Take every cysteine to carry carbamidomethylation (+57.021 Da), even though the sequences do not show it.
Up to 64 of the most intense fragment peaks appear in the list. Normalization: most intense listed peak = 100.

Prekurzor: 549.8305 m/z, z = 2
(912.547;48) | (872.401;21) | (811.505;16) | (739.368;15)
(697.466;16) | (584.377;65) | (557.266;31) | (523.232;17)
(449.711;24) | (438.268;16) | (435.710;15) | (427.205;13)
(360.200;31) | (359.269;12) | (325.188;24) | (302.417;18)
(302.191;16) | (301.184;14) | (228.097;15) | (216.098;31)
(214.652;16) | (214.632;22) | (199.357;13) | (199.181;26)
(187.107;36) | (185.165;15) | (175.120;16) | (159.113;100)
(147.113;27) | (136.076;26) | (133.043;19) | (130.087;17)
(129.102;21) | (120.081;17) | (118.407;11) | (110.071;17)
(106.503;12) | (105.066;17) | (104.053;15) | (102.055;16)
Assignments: 159.11 a2; 584.38 y5; 912.55 y8; 187.11 b2; 147.11 y1; 325.19 NLP internal; 129.10 y1-H2O; 130.09 y1-NH3; 697.47 y6; 438.27 LPQV internal; 811.51 y7; 359.27 y3
Best candidate: SVTNLPQVIK
Assignment confidence: very strong, 99%
Modified residues: none; Formula: C49H87N13O15; Calculated monoisotopic mass: 1097.6445 Da; Mass error: +1.8 ppm; Intensity explained: 43%; Stretches of unproven order: S1-V2, P6-Q7, V8-I9

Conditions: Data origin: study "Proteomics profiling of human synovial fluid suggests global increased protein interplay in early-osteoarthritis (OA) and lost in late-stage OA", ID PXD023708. Source species: Homo sapiens. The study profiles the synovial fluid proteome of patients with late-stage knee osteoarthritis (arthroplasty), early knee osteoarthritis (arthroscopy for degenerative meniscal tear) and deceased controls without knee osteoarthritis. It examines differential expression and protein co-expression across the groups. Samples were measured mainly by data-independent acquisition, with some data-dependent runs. Sample conditions: material: synovial fluid; clinical group: knee osteoarthritis. Digestion of the proteins employed trypsin. Instrument = Q Exactive HF-X; fragmentation = HCD.